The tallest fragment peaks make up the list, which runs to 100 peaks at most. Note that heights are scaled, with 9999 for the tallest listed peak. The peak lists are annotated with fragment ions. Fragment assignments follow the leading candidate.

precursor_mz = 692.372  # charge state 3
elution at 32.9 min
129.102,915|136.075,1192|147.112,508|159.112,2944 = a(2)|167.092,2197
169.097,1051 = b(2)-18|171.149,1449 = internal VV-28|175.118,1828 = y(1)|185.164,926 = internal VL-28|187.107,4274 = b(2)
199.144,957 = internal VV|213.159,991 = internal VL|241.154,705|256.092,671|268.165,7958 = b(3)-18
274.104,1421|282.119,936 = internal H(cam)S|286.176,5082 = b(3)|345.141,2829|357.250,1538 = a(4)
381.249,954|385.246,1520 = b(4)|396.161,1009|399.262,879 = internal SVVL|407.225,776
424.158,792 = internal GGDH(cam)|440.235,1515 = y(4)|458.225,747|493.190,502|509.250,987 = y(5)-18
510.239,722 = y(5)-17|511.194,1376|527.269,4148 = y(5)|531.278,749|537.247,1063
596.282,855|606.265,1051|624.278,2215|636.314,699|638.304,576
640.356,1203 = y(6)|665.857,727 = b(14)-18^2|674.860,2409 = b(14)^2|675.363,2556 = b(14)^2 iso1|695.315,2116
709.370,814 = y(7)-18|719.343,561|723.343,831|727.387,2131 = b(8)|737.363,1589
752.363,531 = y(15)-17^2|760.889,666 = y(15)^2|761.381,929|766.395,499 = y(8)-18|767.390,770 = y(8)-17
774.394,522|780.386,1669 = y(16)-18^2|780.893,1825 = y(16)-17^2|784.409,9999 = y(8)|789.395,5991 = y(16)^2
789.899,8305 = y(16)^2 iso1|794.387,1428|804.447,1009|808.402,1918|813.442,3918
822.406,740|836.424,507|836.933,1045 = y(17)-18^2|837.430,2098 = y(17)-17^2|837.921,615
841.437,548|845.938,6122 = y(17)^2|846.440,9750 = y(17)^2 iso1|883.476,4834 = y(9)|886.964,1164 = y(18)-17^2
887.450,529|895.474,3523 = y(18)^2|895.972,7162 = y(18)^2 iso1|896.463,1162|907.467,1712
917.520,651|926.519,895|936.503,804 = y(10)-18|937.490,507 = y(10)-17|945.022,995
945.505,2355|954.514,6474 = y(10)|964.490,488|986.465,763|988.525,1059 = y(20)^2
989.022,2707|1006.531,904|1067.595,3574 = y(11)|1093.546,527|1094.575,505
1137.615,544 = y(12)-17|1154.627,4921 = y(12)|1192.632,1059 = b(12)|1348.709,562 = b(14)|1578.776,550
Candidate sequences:
- VSVVLGGDH(cam)SLAVGSISGHAR, probability 0.75
- anything else, probability 0.25
Measured neutral mass: 2074.094 Da

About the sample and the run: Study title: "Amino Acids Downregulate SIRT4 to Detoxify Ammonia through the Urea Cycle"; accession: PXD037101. The specimen is from Mus musculus. The study asks how amino acids regulate ammonia removal and shows that SIRT4 removes lysine carbamylation from ornithine transcarbamylase (OTC K307) to inactivate it. These two runs are carbamyl-lysine-enriched peptide analyses of mouse liver, used to screen for carbamylated proteins. Experimental condition: material: liver; extract: carbamyl-lysine peptide immunoenrichment. The sample was digested using trypsin. For these measurements the instrument was Orbitrap Fusion Lumos and fragmentation was done by HCD.